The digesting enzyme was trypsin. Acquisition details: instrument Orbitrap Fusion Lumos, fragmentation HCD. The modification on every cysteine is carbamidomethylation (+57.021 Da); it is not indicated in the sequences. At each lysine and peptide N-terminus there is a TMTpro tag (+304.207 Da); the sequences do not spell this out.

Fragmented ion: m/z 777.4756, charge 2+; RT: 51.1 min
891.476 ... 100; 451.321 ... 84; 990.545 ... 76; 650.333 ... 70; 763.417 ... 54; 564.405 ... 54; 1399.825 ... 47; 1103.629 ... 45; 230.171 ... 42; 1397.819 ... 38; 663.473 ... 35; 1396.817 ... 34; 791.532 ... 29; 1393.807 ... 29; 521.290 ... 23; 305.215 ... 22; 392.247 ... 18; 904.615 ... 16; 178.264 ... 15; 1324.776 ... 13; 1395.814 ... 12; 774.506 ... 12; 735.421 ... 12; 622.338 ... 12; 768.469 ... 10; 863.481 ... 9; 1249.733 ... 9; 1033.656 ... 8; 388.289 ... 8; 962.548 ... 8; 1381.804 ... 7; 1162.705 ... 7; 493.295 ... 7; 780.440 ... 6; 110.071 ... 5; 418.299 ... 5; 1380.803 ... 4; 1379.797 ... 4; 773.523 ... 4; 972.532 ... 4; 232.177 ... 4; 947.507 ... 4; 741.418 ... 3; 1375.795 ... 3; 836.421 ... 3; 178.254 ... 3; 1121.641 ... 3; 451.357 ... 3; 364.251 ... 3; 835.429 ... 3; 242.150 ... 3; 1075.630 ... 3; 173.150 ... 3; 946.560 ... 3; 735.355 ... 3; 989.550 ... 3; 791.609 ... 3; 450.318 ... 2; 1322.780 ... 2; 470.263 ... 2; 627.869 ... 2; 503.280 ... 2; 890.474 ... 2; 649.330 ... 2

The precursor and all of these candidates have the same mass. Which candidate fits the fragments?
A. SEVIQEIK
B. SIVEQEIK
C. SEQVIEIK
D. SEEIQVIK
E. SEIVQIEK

D (SEEIQVIK). The number of matched b and y ions is 8 for A, 6 for B, 8 for C, 14 for D and 6 for E.

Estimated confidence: 99%
Assigned peaks: y1 451.321, y2 564.405, y3 663.473, y4 791.532, y5 904.615, y6 1033.656, y7 1162.705, b1 392.247, b2 521.290, b3 650.333, b4 763.417, b5 891.476, b6 990.545, b7 1103.629, y4-H2O 773.523, y4-NH3 774.506, b2-H2O 503.280, b6-H2O 972.532, a1 364.251, a2 493.295, a3 622.338, a4 735.421, a5 863.481, a6 962.548, a7 1075.630, precursor-H2O^2 768.469, int IQ 242.150, int EIQV 470.263, whole tag 305.215